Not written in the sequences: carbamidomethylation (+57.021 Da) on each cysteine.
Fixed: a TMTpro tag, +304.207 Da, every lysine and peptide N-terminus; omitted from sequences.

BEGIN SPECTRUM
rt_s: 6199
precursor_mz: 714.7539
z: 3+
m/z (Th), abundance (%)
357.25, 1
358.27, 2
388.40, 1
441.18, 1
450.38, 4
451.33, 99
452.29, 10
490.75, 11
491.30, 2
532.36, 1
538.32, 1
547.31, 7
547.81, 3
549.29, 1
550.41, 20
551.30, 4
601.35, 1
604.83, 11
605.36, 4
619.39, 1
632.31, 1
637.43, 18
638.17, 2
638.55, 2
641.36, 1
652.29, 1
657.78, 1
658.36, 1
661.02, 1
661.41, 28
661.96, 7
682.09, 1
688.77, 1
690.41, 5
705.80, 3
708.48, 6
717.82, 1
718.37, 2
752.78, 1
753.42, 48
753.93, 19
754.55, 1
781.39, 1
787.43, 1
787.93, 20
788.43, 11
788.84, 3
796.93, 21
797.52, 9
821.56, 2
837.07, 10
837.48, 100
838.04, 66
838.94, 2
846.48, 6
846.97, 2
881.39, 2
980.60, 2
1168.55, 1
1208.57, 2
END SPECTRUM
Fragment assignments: y1 (451.33), y2 (550.41), y3 (637.43), y4 (708.48), b7 (980.60), b7++ (490.75), b8++ (547.31), b9 (1208.57), b9++ (604.83), b10++ (661.41), b11++ (718.37), b12++ (753.42), b14++ (846.48), y4-H2O (690.41), b14-H2O++ (837.48), b13-H2O++ or y12-H2O++ (787.93), b13++ or y12++ (796.93), y1 13C (452.29), y2 13C (551.30)
Proposed sequence: SGTTTEVLDLLASVK
Assignment confidence: almost certain
Elemental formula: C82[13C]14H166N18[15N]4O31
Mass error: -1.9 ppm
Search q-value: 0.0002
Source protein: Glucosamine-6-phosphate deaminase [isomerizing], alternative (KY5_0986, A0A291Q3F9)
Order taken from the database: S1-V7

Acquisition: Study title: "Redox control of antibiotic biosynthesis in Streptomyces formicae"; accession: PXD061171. Sampled organism(s): Streptomyces formicae. The sample: material: whole-cell biomass; medium: SFM agar; time: 5 days growth. Cleaved with trypsin. The instrument in this experiment was Orbitrap Eclipse; ions were fragmented by CID. Fragments were measured at unit resolution, so match them within 0.5 m/z.